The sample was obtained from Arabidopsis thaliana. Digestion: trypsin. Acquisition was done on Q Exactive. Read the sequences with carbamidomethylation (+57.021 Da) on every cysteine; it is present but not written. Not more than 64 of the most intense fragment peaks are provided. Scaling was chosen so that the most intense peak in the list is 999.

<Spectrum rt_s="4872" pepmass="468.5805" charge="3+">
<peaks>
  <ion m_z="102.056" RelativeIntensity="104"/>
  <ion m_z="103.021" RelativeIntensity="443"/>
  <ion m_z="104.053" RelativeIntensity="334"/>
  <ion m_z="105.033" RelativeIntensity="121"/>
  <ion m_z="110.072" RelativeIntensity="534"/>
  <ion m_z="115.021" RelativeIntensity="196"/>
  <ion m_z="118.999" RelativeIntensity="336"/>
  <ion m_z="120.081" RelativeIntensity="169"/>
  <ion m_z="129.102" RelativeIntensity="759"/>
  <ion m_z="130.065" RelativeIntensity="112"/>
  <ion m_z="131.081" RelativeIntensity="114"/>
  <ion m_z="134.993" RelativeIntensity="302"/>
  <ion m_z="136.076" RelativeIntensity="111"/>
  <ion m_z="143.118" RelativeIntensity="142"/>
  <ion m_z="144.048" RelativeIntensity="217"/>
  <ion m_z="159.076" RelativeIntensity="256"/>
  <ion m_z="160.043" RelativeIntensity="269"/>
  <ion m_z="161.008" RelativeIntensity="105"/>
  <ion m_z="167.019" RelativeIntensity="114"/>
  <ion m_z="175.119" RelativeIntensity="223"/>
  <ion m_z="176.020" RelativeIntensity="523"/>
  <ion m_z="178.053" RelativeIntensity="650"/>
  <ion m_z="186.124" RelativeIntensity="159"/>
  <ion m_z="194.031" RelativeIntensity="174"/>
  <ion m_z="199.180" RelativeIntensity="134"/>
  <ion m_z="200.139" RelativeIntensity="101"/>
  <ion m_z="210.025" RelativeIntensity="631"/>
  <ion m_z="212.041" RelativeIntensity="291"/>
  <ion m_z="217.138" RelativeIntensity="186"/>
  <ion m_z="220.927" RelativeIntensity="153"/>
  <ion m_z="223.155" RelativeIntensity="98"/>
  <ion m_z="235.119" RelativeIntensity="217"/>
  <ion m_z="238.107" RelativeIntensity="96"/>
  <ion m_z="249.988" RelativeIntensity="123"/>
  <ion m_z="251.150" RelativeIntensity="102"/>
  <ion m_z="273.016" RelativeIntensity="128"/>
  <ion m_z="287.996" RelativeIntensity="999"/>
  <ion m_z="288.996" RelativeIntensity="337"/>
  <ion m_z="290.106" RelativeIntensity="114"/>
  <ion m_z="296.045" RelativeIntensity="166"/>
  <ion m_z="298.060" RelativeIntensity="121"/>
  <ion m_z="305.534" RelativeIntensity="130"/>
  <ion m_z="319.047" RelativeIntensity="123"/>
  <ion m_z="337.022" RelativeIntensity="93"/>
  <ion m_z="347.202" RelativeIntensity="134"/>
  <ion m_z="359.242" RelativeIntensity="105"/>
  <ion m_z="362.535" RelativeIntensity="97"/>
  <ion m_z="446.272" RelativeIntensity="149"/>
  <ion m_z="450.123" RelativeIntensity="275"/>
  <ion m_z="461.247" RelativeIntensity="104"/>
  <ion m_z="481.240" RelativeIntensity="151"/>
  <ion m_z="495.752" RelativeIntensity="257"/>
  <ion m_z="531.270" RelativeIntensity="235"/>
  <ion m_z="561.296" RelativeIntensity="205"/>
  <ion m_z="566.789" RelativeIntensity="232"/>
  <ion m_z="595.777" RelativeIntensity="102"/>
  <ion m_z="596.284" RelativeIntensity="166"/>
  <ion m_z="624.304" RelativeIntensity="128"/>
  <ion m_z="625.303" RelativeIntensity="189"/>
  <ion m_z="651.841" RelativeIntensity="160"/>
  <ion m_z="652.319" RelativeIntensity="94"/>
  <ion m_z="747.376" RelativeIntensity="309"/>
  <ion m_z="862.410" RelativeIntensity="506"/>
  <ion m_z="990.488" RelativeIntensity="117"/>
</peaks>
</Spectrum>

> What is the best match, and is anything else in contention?
1) TGIAAKDWDSIAR - very strong, 99%

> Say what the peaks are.
131.08 = a(2) | 159.08 = b(2) | 175.12 = y(1) | 359.24 = y(3) | 446.27 = y(4) | 495.75 = y(8)++ | 531.27 = y(9)++ | 561.30 = y(5) | 566.79 = y(10)++ | 651.84 = y(12)++ | 747.38 = y(6) | 862.41 = y(7) | 990.49 = y(8)